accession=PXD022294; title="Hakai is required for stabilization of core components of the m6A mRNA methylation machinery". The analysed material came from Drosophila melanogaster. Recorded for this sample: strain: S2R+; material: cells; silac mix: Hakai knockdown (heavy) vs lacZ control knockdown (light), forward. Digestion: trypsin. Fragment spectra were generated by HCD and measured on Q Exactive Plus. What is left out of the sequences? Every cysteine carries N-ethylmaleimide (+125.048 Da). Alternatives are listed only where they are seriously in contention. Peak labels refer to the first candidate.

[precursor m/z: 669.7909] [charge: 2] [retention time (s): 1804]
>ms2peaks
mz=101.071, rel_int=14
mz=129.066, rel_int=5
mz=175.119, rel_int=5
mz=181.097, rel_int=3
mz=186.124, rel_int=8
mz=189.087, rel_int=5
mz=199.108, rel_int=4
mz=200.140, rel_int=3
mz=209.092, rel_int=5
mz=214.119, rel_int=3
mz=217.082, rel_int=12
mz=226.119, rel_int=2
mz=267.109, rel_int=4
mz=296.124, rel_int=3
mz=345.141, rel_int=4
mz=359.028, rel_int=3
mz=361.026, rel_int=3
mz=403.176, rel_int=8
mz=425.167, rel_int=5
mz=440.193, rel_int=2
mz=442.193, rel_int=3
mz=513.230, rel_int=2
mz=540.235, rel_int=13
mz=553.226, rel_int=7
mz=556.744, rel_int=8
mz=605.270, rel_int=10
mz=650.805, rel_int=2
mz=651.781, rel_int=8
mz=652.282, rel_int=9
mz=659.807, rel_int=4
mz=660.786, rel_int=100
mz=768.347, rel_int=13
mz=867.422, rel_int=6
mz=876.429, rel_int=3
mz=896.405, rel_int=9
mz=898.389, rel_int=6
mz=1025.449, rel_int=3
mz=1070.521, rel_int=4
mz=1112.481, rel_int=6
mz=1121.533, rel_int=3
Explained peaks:
ion	m/z
y1	175.119
y2	403.176
y3	540.235
y5	768.347
y6	896.405
y7	1025.449
y7++	513.230
y8	1112.481
y8++	556.744
y9++	605.270
y6-NH3++	440.193
b2-H2O	209.092
b3-H2O	296.124
b4-H2O	425.167
b5-H2O	553.226
a2	199.108
precursor-H2O++	660.786
internal SE-CO	189.087
internal SE	217.082
internal EH	267.109
internal SEQ	345.141
internal PSEQ	442.193
Q immonium	101.071
Assignment: EPSEQVEHCR (confidence 99%)
Formula: C54H83N17O21S
Calculated mass: 1337.5670 Da
Mass error: +0.2 ppm
Share of listed intensity explained: 76%
Bonds covered: 8 of 9
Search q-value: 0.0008
Observed mass: 1337.567 Da